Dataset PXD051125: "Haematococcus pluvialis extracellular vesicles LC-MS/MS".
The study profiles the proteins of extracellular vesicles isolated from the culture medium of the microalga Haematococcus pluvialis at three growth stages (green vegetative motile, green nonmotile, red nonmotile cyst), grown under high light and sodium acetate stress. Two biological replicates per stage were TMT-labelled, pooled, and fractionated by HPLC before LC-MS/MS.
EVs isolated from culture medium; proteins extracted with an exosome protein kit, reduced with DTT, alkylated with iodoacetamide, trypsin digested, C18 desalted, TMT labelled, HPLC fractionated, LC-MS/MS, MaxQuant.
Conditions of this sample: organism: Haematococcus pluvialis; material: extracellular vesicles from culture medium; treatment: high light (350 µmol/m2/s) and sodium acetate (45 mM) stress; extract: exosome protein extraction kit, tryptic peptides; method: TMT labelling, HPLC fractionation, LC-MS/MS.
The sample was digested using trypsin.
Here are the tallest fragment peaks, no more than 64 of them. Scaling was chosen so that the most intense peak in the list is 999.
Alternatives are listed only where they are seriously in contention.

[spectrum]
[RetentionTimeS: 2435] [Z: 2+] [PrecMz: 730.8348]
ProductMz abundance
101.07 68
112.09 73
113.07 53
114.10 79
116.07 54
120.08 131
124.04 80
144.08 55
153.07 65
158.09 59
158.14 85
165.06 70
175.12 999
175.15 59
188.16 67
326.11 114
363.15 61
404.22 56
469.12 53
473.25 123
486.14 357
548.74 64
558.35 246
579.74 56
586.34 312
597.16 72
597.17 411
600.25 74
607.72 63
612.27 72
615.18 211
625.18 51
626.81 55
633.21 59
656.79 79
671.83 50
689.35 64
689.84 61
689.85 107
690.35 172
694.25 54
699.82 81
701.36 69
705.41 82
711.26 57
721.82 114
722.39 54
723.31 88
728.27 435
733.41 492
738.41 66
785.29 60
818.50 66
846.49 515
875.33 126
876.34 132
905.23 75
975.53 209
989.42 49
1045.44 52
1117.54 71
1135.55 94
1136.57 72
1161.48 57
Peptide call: [+229.1629]-ADGLFLEC[+57.0215]C[+47.9847]R
Confidence in the match: 90%
Runners-up: -
Elemental formula: C57[13C]4H98N15[15N]O21S2
Calculated mass: 1459.6638 Da
Error: -6.0 ppm
Intensity explained: 66%
Observed mass: 1459.655 Da
Residues whose order the peaks leave open: A1-D2
Identified fragments: {"175.12": "y1", "326.11": "y2", "486.14": "y3", "615.18": "y4", "728.27": "y5", "875.33": "y6", "1045.44": "y8", "473.25": "b3", "586.34": "b4", "733.41": "b5", "846.49": "b6", "975.53": "b7", "1135.55": "b8", "158.09": "y1-NH3", "469.12": "y3-NH3", "597.17": "y4-H2O", "1117.54": "b8-H2O", "558.35": "a4", "705.41": "a5", "721.82": "p-H2O++", "112.09": "immonium R-NH3", "120.08": "immonium F", "876.34": "y6 13C"}